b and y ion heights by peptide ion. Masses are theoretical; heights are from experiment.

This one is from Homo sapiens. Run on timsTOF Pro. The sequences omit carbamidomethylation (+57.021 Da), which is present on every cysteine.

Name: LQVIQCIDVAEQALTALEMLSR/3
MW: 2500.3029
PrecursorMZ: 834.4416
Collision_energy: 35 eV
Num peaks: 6
506.276 88 y(4)+
635.318 52 y(5)+
819.439 100 y(7)+
855.476 54 b(7)+
920.487 59 y(8)+
1033.571 29 y(9)+

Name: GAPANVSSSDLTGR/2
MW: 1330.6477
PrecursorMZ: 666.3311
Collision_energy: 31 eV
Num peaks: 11
232.140 42 y(2)+
333.188 72 y(3)+
446.272 38 y(4)+
510.267 100 b(6)+
561.299 54 y(5)+
648.331 30 y(6)+
735.363 42 y(7)+
822.395 50 y(8)+
921.464 61 y(9)+
1035.506 31 y(10)+
1106.544 54 y(11)+

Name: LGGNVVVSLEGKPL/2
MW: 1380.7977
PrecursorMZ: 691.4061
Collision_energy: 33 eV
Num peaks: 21
228.134 29 b(3)+
229.155 67 y(2)+
342.177 64 b(4)+
357.250 48 y(3)+
414.271 22 y(4)+
441.246 100 b(5)+
540.314 22 b(6)+
543.314 48 y(5)+
639.382 42 b(7)+
656.398 60 y(6)+
726.414 21 b(8)+
743.430 38 y(7)+
839.499 27 b(9)+
842.498 70 y(8)+
941.567 58 y(9)+
968.541 15 b(10)+
1025.563 21 b(11)+
1040.635 43 y(10)+
1153.658 36 b(12)+
1154.678 22 y(11)+
1268.721 8 y(13)+

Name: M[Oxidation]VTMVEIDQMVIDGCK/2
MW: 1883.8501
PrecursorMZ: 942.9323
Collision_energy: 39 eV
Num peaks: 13
247.111 82 b(2)+
348.159 28 b(3)+
479.192 100 y(4)+
479.199 30 b(4)+
578.268 58 b(5)+
592.276 97 y(5)+
691.344 38 y(6)+
820.394 58 b(7)+
822.385 39 y(7)+
935.421 36 b(8)+
1065.470 14 y(9)+
1178.554 18 y(10)+
1307.597 50 y(11)+